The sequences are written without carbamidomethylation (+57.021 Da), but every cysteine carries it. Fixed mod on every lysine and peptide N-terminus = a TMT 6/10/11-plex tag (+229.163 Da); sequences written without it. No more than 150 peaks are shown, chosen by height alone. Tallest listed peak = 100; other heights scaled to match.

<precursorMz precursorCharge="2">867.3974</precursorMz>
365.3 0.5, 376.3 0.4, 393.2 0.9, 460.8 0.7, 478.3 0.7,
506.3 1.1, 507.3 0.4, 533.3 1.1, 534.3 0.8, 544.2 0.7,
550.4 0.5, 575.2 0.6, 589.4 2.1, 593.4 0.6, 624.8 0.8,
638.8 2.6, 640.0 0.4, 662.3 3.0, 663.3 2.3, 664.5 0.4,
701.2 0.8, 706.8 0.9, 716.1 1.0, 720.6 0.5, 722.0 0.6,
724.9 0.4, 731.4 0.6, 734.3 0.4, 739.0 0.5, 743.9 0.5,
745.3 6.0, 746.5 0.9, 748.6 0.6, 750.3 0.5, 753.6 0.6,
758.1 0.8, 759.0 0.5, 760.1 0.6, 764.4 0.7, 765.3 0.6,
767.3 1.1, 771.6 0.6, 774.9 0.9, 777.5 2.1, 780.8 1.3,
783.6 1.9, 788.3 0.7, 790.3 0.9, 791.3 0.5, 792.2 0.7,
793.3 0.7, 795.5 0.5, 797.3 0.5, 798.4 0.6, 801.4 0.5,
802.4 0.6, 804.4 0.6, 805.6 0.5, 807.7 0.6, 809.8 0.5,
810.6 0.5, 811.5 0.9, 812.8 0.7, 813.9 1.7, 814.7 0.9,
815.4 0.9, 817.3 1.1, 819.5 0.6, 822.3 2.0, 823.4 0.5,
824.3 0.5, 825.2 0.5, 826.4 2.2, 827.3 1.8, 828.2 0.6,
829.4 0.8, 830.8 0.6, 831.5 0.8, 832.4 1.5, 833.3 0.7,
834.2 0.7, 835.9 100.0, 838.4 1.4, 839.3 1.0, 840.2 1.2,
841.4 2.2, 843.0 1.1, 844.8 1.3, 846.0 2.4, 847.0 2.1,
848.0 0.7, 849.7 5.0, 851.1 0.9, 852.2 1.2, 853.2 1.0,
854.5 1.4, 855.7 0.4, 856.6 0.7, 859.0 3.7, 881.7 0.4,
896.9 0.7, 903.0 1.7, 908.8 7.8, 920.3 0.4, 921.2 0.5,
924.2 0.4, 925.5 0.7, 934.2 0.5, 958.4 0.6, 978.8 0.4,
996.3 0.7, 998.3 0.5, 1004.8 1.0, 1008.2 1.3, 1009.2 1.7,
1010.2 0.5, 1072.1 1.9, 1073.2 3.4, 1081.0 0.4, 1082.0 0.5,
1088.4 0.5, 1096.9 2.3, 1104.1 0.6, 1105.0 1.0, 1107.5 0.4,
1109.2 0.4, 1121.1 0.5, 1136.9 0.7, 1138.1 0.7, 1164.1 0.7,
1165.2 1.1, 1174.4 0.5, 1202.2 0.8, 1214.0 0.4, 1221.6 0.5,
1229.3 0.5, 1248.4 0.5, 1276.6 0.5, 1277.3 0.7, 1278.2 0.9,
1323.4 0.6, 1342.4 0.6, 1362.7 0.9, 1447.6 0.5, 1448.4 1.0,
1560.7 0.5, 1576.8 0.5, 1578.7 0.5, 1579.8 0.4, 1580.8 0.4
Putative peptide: YIM[Oxidation]CGSDEMNIR, 0.90
Mods: oxidation on M3
Elemental formula: C68[13C]4H117N18[15N]O24S3
Mass error: +1.0 ppm
Explained intensity: 2%
Bond coverage: 2 of 11
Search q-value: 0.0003
Taxon: Homo sapiens
Precursor neutral mass: 1732.780 Da
Order not fixed by the main ion series: Y1-S6, E8-R12
Ions assigned:
662.3: y5
777.5: y6

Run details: Source organism: Homo sapiens. The study tests whether modulating Wnt signalling (WNT3A, WNT4, WNT5A, WNT5B, WNT5A plus WNT5B, or the tankyrase inhibitor G007-LK) helps hiPSC-derived stage 7 insulin-producing cells mature toward adult human islets. Cells from three hiPSC lines at stages S6, S7 day 7, S7 day 14 and Wnt-modulated S7 cells, together with pooled adult human islets, were compared by TMT 11-plex global proteomics. Each LC-MS run is one basic-pH fraction of a multiplexed pool, so each run holds all conditions. The sample: run type: fraction series; material: hiPSC-derived pancreatic endocrine cells and adult pancreatic islets (mixed in TMT pool); extract: basic pH reversed-phase peptide fraction. The sample was digested using trypsin. Peptides were fragmented with CID and the spectra were recorded on Orbitrap Fusion. Expect fragment mass errors of up to 0.5 m/z.